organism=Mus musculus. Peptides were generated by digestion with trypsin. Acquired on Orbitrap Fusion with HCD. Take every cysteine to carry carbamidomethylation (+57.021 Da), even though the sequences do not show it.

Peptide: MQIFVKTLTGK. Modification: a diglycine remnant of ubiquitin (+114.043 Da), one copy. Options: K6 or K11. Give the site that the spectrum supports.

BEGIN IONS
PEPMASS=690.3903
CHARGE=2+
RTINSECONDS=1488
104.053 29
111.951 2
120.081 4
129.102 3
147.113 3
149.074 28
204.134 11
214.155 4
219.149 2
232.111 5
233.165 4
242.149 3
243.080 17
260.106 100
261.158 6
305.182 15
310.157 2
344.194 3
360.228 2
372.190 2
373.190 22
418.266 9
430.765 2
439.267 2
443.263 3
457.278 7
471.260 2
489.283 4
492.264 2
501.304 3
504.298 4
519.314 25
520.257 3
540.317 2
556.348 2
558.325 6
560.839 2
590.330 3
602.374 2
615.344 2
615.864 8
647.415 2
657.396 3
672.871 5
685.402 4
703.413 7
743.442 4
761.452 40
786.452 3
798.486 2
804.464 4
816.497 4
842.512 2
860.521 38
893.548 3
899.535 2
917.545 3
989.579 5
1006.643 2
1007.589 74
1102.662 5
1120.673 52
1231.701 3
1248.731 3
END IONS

It is K6, and not K11, that fits y2 at 204.134, y3 at 305.182 and y5 at 519.314. MQIFVK[GG]TLTGK, modified at K6.

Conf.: 0.99
Identified fragments:
* 260.106 = b2
* 1007.589 = y8
* 1120.673 = y9
* 761.452 = y6
* 860.521 = y7
* 104.053 = imm M
* 519.314 = y5
* 373.190 = b3
* 243.080 = b2-NH3
* 305.182 = y3
* 204.134 = y2
* 418.266 = y4
* 615.864 = y10-H2O²⁺
* 457.278 = internal-K[GG]TL
* 558.325 = internal-K[GG]TLT
* 261.158 = internal-IF
* 232.111 = a2
* 989.579 = y8-H2O
* 1102.662 = y9-H2O
* 233.165 = internal-IF-CO
* 504.298 = y8²⁺
* 214.155 = internal-QI-CO
* 743.442 = y6-H2O
* 489.283 = internal-FVK[GG]
* 120.081 = imm F
* 344.194 = internal-K[GG]T
* 590.330 = internal-FVK[GG]T
* 1231.701 = y10-NH3
* 147.113 = y1
* 242.149 = internal-QI
* 520.257 = b4
* 129.102 = y1-H2O
* 443.263 = internal-VK[GG]T
* 1248.731 = y10
* 501.304 = y5-H2O
* 556.348 = internal-VK[GG]TL
* 842.512 = y7-H2O
* 492.264 = a4
* 560.839 = y9²⁺
* 430.765 = y7²⁺
* 360.228 = internal-IFV
* 439.267 = internal-K[GG]TL-H2O